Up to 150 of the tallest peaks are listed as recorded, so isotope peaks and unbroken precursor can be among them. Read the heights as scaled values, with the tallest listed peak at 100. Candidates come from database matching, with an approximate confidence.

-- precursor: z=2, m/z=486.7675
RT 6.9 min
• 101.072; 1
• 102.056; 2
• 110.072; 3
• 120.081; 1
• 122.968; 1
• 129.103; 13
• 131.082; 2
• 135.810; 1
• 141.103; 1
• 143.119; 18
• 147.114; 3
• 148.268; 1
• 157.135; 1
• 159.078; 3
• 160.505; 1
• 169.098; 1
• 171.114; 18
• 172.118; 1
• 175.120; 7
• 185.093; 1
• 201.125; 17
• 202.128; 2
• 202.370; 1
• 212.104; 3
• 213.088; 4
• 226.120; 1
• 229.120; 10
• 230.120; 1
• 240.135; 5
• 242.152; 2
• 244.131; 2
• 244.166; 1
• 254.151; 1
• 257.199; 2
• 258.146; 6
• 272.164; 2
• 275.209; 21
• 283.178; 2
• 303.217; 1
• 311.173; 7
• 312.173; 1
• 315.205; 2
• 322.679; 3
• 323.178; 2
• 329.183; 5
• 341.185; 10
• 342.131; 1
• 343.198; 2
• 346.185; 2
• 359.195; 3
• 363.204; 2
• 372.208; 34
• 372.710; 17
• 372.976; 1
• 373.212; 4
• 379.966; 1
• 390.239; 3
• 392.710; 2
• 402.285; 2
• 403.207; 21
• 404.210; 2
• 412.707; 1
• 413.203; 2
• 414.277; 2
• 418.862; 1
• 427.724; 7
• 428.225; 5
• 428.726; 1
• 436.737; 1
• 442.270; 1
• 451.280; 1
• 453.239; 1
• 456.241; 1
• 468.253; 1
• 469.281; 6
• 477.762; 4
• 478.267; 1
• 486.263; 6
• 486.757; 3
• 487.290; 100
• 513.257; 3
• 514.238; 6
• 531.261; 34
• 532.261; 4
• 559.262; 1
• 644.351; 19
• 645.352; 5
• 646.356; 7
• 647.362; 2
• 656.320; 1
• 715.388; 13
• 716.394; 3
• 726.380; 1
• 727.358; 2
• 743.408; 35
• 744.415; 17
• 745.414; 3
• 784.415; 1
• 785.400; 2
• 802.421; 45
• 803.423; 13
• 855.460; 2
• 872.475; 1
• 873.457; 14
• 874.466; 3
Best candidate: VASAIQGGNR 99%
Elemental formula: C39H69N15O14; Cleavages seen: 8 of 9; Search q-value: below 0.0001
Identified fragments: 175.120 is y_1; 346.185 is y_3; 403.207 is y_4; 531.261 is y_5; 644.351 is y_6; 322.679 is y_6 2+; 715.388 is y_7; 802.421 is y_8; 873.457 is y_9; 171.114 is b_2; 258.146 is b_3; 329.183 is b_4; 442.270 is b_5; 514.238 is y_5-NH3; 784.415 is y_8-H2O; 785.400 is y_8-NH3; 392.710 is y_8-H2O 2+; 240.135 is b_3-H2O; 311.173 is b_4-H2O; 143.119 is a_2; 477.762 is p-H2O 2+; 131.082 is internal AS-CO; 159.078 is internal AS; 242.152 is internal IQ; 254.151 is internal SAI-H2O; 272.164 is internal SAI; 343.198 is internal ASAI; 101.072 is immonium Q; 172.118 is b_2 isotope; 312.173 is b_4-H2O isotope; 323.178 is y_6 2+ isotope; 404.210 is y_4 isotope; 478.267 is p-H2O 2+ isotope; 532.261 is y_5 isotope; 645.352 is y_6 isotope; 716.394 is y_7 isotope; 803.423 is y_8 isotope; 874.466 is y_9 isotope

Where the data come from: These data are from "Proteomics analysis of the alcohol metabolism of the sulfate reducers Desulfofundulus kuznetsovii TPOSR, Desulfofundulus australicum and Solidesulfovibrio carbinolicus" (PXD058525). Experimental condition: material: cells; genotype: wild type; treatment: electron donor: ethanol; dose: 20 mM; medium: sulfate basal medium with cobalt and vitamin B12; time: mid-exponential phase. The proteins underwent trypsin digestion. How were the spectra acquired? On Orbitrap Exploris 480, using HCD.